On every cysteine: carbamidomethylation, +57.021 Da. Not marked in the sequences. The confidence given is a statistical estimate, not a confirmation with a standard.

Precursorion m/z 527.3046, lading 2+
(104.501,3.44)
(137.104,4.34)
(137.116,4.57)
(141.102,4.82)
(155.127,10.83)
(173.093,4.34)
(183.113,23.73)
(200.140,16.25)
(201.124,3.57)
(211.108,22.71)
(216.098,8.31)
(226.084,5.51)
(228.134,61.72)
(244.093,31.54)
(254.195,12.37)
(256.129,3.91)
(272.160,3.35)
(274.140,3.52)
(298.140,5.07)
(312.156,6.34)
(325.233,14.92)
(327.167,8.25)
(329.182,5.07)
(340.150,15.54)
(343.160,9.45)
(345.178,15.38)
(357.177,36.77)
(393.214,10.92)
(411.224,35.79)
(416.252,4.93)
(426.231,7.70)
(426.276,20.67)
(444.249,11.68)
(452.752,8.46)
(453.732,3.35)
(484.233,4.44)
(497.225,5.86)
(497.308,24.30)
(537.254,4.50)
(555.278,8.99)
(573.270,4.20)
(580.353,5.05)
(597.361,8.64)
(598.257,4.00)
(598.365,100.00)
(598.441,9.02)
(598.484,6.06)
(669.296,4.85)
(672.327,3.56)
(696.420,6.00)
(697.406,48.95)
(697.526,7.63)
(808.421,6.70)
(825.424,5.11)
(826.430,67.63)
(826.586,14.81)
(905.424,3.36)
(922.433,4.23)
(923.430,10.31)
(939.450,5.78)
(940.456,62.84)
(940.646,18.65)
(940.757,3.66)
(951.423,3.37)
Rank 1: INEVTATAVK(+8) (99%)
PTMs: a heavy SILAC label on K10
Calculated mass: 1052.5957 Da
Matched intensity: 48%
Organism: Escherichia coli
Measured neutral mass: 1052.595 Da
Residues the ladder does not order: I1-N2, T5-A6
Fragment annotation: 137.12 y1-H2O, 155.13 y1, 173.09 internal TA, 183.11 internal VT-H2O, 200.14 a2, 201.12 internal VT, 211.11 b2-NH3, 216.10 internal NE-CO, 226.08 internal NE-H2O, 228.13 b2, 244.09 internal NE, 254.20 y2, 256.13 internal TAT-H2O, 272.16 internal VTA, 274.14 internal TAT, 325.23 y3, 329.18 a3, 340.15 b3-NH3, 343.16 internal NEV, 345.18 internal TATA, 357.18 b3, 426.28 y4, 580.35 y6-H2O, 598.37 y6

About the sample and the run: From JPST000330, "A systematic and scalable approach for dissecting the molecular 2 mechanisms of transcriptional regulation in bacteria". Organism(s): Escherichia coli. Proteins were proteolysed with trypsin. The spectra come from LTQ Orbitrap Elite, and fragmentation was by HCD.